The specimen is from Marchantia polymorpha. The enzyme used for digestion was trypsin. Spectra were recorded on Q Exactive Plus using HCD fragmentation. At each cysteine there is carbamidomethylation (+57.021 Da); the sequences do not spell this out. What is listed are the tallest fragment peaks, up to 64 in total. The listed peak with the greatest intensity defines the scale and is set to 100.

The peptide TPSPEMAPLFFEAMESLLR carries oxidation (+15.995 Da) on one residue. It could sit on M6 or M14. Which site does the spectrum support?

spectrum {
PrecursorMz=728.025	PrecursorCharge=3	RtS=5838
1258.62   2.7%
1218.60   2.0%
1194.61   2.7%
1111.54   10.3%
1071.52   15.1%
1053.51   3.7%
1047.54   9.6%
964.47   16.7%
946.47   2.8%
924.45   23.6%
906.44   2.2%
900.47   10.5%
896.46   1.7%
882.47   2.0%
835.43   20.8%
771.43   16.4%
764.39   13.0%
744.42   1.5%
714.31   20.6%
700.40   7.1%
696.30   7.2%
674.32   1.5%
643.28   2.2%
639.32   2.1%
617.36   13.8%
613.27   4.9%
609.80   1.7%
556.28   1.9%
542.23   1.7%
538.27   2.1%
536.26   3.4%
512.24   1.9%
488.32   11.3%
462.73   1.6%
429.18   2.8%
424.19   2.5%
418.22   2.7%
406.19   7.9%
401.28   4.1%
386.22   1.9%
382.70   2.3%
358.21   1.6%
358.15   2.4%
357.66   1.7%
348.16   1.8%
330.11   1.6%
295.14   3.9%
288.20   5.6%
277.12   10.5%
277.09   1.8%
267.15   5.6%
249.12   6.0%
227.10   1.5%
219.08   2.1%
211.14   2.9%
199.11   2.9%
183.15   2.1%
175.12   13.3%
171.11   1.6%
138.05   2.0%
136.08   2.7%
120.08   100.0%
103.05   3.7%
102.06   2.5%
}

The ions b7+ at 714.31, y7+ at 835.43 and b9+ at 924.45 fit M14 and not M6. The modified residue is M14: TPSPEMAPLFFEAM[Oxidation]ESLLR.

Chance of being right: 99%
Fragment annotation: 120.08 imm(F), 924.45 b9+, 835.43 y7+, 714.31 b7+, 964.47 y8+, 771.43 y7-CH4SO+, 1071.52 b10+, 617.36 y5+, 175.12 y1+, 764.39 y6+, 488.32 y4+, 277.12 FE internal, 900.47 y8-CH4SO+, 1111.54 y9+, 1047.54 y9-CH4SO+, 696.30 b7-H2O+, 700.40 y6-CH4SO+, 249.12 FE-CO internal, 288.20 y2+, 267.15 FF-CO internal, 613.27 PSPEMA internal, 401.28 y3+, 295.14 FF internal, 1053.51 b10-H2O+, 211.14 PL internal, 199.11 b2+, 946.47 y8-H2O+, 1258.62 y10+, 418.22 y7++, 1194.61 y10-CH4SO+, 102.06 imm(E), 424.19 FFE internal, 382.70 y6++, 906.44 b9-H2O+, 643.28 b6+, 183.15 PL-CO internal, 219.08 AM[Oxidation] internal, 512.24 b5+, 556.28 y9++, 386.22 y7-CH4SO++, 348.16 FEA internal, 277.09 M[Oxidation]E internal, 896.46 a9+, 542.23 PSPEM internal, 358.21 PLF internal, 171.11 a2+, 227.10 PE internal